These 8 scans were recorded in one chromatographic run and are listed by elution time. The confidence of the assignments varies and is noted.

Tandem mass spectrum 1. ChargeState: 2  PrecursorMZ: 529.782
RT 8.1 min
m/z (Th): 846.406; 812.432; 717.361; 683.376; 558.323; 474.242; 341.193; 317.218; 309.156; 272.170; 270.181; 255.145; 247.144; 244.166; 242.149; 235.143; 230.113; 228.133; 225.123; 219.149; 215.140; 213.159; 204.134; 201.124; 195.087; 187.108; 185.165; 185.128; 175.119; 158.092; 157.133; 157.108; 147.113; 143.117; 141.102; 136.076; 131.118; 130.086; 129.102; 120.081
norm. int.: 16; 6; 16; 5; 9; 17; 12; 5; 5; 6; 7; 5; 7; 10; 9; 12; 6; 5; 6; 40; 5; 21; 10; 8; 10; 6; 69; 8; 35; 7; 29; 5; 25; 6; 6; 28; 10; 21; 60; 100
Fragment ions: -
Best hit: unassigned

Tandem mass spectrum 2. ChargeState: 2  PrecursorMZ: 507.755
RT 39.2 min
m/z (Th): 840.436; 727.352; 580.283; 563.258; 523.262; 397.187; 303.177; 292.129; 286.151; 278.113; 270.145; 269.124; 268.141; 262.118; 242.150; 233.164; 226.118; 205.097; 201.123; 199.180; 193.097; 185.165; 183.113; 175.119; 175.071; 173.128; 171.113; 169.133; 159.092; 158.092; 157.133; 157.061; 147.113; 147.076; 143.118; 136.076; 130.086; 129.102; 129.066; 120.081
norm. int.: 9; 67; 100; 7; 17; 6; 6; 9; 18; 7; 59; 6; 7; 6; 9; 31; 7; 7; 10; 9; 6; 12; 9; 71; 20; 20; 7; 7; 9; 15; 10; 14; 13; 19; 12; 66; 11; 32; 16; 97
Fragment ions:
175.119  y1
303.177  y2
523.262  y4
580.283  y5
727.352  y6
840.436  y7
175.071  b2
158.092  y1-NH3
286.151  y2-NH3
563.258  y5-NH3
157.061  b2-H2O
270.145  b3-H2O
147.076  a2
173.128  internal-SL-CO
183.113  internal-SL-H2O
201.123  internal-SL
205.097  internal-FG
262.118  internal-FGG
278.113  internal-GGY
292.129  internal-YQ
120.081  Imm-F
136.076  Imm-Y
Best hit: SSLFGGYQR
Probability correct: 0.98

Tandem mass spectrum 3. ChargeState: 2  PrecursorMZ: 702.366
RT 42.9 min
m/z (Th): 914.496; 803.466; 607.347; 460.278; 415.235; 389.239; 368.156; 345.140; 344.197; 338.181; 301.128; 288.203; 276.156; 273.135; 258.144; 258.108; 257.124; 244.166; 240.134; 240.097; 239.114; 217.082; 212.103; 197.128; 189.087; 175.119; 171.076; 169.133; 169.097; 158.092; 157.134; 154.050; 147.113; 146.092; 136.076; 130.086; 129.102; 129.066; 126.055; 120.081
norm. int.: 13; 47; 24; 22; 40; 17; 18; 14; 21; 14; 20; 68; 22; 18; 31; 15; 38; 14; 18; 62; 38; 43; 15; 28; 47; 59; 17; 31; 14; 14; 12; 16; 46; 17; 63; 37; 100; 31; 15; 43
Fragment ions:
147.113  y1
276.156  y2
389.239  y3
460.278  y4
607.347  y5
803.466  y7
217.082  b2
345.140  b3
129.102  y1-H2O
130.086  y1-NH3
258.144  y2-H2O
914.496  y8-NH3
189.087  a2
344.197  internal-PVF
415.235  internal-PVFA
120.081  Imm-F
Best hit: SEQQQPVFAIEK
Probability correct: 0.98

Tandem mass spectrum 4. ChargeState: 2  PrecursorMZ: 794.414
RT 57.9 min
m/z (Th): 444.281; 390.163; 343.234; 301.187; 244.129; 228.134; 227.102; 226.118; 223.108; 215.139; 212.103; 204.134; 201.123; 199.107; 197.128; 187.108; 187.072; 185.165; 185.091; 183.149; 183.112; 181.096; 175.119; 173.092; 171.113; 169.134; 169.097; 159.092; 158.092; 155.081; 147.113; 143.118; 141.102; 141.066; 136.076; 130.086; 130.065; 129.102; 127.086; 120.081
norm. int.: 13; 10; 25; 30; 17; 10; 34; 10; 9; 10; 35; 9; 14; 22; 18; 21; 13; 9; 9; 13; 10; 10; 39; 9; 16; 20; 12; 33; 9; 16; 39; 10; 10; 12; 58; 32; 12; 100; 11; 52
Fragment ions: -
Best hit: not identified

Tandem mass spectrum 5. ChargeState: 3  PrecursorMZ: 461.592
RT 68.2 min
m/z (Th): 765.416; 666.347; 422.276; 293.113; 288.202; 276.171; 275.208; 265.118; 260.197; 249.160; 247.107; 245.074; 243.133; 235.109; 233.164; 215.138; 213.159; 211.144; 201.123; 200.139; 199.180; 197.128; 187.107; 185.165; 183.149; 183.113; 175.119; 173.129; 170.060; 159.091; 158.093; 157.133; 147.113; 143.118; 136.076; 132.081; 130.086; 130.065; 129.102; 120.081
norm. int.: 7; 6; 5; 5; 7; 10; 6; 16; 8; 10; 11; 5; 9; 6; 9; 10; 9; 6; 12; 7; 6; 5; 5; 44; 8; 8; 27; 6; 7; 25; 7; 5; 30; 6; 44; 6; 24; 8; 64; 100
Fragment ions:
147.113  y1
275.208  y2
422.276  y3
666.347  y5
765.416  y6
213.159  b2
129.102  y1-H2O
130.086  y1-NH3
185.165  a2
215.138  internal-IE-CO
243.133  internal-IE
265.118  internal-EY-CO
276.171  internal-FK
293.113  internal-EY
120.081  Imm-F
136.076  Imm-Y
Best hit: VIEYLVDEFKK
Probability correct: 0.90

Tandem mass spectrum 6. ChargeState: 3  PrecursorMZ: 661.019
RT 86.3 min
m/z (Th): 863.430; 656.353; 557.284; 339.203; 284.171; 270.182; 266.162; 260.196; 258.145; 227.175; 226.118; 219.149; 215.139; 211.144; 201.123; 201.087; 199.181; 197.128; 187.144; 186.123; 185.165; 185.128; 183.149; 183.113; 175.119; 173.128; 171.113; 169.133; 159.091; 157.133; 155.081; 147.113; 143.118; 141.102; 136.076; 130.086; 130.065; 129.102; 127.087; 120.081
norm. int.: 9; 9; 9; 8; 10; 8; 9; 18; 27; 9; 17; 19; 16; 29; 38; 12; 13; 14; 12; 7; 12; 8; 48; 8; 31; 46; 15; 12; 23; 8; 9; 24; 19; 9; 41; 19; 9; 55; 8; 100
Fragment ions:
147.113  y1
284.171  y2
557.284  y4
656.353  y5
197.128  b2
129.102  y1-H2O
130.086  y1-NH3
266.162  y2-H2O
169.133  a2
159.091  Imm-W
Best hit: VPQLSESVAEATLVSWHK
Probability correct: 0.90

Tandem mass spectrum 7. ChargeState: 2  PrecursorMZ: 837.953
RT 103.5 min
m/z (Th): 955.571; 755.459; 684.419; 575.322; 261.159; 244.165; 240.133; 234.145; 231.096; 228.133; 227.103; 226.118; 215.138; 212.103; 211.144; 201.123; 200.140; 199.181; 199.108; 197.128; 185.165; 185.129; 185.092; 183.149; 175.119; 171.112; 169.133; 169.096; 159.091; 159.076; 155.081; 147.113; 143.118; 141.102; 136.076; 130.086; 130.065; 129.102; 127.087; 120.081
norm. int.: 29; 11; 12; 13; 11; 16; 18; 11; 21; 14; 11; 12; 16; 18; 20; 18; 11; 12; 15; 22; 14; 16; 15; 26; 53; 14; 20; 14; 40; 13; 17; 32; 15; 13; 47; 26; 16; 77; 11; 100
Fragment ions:
175.119  y1
684.419  y5
755.459  y6
955.571  y8
159.076  b2
120.081  Imm-F
159.091  Imm-W
Best hit: SASFNNVSIAPWLLR
Probability correct: 0.70
Also possible: another sequence or form (prob. 0.30)

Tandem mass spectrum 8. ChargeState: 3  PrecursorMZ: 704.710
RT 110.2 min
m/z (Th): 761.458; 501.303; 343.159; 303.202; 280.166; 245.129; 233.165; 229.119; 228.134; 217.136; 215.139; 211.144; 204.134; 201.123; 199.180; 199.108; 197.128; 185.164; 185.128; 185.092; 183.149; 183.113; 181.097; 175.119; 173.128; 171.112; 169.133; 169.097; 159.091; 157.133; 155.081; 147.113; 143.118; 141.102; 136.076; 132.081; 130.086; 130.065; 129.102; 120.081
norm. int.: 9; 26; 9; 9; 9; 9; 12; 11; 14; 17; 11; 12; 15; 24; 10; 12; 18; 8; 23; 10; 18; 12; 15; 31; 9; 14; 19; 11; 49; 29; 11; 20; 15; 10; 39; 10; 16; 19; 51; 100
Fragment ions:
147.113  y1
204.134  y2
303.202  y3
501.303  y5
761.458  y7
185.128  b2
129.102  y1-H2O
130.086  y1-NH3
157.133  a2
343.159  internal-IND
120.081  Imm-F
159.091  Imm-W
Best hit: ALINDPVWNNDVFLPTVGK
Probability correct: 0.90

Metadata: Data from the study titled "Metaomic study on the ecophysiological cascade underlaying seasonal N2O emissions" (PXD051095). Sample details: organism: wastewater treatment plant microbial community; extract: total protein, tryptic peptides. Proteins were proteolysed with trypsin. Instrument: Q Exactive Plus; fragmentation: HCD.